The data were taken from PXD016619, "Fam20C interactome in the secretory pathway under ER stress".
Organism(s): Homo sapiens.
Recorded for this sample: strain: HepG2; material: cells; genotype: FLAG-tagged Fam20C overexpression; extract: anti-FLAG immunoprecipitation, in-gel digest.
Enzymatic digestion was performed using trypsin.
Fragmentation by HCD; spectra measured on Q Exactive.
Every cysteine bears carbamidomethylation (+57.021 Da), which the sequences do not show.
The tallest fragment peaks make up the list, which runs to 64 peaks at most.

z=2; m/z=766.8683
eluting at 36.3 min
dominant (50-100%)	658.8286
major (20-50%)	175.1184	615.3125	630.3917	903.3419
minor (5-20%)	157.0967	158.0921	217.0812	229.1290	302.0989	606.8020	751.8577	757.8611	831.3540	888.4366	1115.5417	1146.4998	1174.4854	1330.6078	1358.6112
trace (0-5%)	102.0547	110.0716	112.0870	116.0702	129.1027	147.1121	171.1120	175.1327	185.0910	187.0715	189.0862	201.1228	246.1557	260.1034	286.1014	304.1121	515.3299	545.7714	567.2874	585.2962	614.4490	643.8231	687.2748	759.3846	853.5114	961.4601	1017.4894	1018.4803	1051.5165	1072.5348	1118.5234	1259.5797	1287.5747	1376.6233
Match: SESPPGPGGDASLLAR + a sodium ion in place of a proton (+21.982 Da) (site open)
Estimated probability: 40%
Measured neutral mass: 1531.722 Da
What each peak is: {"102.0547": "immonium E", "112.0870": "immonium R-NH3", "157.0967": "internal SP-CO", "158.0921": "y1-NH3", "175.1184": "y1", "185.0910": "internal SP", "189.0862": "a2", "201.1228": "internal SL", "217.0812": "b2", "229.1290": "y2-NH3", "246.1557": "y2", "286.1014": "b3-H2O", "304.1121": "b3", "606.8020": "y13-NH3^2", "615.3125": "y13^2", "630.3917": "y6", "658.8286": "y14^2", "757.8611": "p-H2O^2", "903.3419": "b10", "961.4601": "y10-NH3", "1018.4803": "y11-NH3", "1115.5417": "y12-NH3", "1146.4998": "a13", "1174.4854": "b13", "1259.5797": "a14", "1287.5747": "b14", "1358.6112": "b15"}